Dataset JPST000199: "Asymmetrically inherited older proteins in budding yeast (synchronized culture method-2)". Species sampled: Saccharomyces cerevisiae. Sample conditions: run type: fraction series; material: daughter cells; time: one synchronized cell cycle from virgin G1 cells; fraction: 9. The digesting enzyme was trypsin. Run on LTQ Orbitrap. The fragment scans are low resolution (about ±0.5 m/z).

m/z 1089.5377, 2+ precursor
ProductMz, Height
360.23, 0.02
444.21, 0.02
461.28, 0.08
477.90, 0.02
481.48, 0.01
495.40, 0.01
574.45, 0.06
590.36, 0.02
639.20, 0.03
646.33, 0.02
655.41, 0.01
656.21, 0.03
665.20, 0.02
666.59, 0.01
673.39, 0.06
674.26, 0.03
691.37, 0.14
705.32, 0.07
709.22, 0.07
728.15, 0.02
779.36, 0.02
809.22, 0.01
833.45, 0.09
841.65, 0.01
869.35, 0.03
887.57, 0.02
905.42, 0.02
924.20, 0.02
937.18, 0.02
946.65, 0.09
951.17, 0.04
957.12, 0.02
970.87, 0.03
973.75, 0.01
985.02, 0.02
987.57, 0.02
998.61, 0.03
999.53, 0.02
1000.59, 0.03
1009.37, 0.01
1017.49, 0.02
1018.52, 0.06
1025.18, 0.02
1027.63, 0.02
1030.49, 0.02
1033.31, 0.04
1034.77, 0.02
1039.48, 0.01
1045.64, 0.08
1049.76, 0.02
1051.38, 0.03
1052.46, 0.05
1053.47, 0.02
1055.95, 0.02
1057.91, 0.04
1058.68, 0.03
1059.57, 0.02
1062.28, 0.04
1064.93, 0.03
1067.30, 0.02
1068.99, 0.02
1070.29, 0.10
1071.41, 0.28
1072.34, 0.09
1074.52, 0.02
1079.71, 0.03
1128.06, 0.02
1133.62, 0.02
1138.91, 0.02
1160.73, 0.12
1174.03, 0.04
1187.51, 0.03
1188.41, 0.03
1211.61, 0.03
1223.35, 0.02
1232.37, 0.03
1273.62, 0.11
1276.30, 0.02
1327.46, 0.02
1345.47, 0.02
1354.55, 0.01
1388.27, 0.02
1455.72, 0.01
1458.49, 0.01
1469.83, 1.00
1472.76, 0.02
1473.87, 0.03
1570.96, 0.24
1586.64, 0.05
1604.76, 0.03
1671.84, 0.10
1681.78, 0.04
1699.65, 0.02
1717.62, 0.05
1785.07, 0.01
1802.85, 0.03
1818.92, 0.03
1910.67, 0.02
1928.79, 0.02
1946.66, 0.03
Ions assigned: 1469.83 y13, 1570.96 y14, 691.37 b6-H2O, 1160.73 y10, 1273.62 y11, 1671.84 y15, 946.65 y8, 833.45 y7, 461.28 y4, 1045.64 y9, 705.32 y6, 709.22 b6, 574.45 y5, 1018.52 b9, 1586.64 b14-H2O, 1818.92 b16, 1473.87 b13, 1802.85 y16, 1604.76 b14, 1000.59 b9-H2O, 1027.63 y9-H2O, 1133.62 b10, 905.42 b8, 444.21 y4-NH3, 887.57 b8-H2O, 360.23 y3
Best match: SC(cam)QMTTPVIDVIQMLTQGR
Est. probability: 99%
Modifications: carbamidomethylation on C2
Elemental formula: C90H156N26O30S3
Intensity explained: 55%
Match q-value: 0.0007